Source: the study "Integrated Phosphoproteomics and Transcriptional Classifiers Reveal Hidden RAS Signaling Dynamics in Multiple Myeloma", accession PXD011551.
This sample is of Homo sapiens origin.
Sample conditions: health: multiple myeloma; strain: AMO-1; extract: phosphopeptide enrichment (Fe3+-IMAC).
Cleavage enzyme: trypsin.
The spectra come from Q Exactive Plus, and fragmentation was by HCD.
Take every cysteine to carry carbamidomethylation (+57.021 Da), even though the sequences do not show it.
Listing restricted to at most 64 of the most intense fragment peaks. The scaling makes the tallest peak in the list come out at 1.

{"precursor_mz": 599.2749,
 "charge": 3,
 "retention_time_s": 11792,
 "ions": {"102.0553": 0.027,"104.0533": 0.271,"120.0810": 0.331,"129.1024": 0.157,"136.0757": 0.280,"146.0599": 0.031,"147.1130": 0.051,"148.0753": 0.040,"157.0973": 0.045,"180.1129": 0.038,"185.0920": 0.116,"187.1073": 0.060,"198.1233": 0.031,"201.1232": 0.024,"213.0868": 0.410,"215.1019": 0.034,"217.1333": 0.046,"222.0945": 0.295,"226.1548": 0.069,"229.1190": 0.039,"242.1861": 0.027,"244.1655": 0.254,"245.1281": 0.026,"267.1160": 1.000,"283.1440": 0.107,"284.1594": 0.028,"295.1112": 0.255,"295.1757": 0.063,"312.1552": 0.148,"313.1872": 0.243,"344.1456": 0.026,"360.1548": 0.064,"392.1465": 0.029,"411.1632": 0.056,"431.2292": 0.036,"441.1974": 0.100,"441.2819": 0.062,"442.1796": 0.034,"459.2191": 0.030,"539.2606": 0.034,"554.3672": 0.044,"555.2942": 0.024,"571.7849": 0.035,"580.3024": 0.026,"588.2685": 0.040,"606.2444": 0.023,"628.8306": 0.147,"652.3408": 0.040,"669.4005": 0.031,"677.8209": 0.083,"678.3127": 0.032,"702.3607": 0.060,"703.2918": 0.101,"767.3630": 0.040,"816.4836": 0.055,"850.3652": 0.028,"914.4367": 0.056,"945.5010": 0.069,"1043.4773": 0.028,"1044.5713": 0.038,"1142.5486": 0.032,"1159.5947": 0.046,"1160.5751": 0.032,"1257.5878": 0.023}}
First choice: MYFPDVEFDIKS(ph)PK (0.99)
PTMs: phosphorylation on S12
Chemical formula: C81H119N16O26PS
Monoisotopic mass: 1794.7940 Da
Explained intensity: 85%
Interpreted peaks: 147.1130 (y1) | 244.1655 (y2) | 411.1632 (y3) | 539.2606 (y4) | 652.3408 (y5) | 767.3630 (y6) | 914.4367 (y7) | 1043.4773 (y8) | 1142.5486 (y9) | 571.7849 (y9(2+)) | 1257.5878 (y10) | 677.8209 (y11(2+)) | 295.1112 (b2) | 442.1796 (b3) | 129.1024 (y1-18) | 226.1548 (y2-18) | 313.1872 (y3-98) | 157.0973 (y3-98(2+)) | 441.2819 (y4-98) | 554.3672 (y5-98) | 669.4005 (y6-98) | 945.5010 (y8-98) | 1044.5713 (y9-98) | 1159.5947 (y10-98) | 580.3024 (y10-98(2+)) | 628.8306 (y11-98(2+)) | 702.3607 (y12-98(2+)) | 267.1160 (a2) | 185.0920 (int(PD-28)) | 187.1073 (int(DV-28)) | 201.1232 (int(VE-28)) | 213.0868 (int(PD)) | 215.1019 (int(DV)) | 217.1333 (int(FP-28)) | 229.1190 (int(VE)) | 242.1861 (int(IK)) | 245.1281 (int(FP)) | 312.1552 (int(PDV)) | 344.1456 (int(DVE)) | 360.1548 (int(FPD)) | 392.1465 (int(EFD)) | 441.1974 (int(PDVE)) | 588.2685 (int(PDVEF)) | 703.2918 (int(PDVEFD)) | 102.0553 (imm. E) | 104.0533 (imm. M) | 120.0810 (imm. F) | 136.0757 (imm. Y)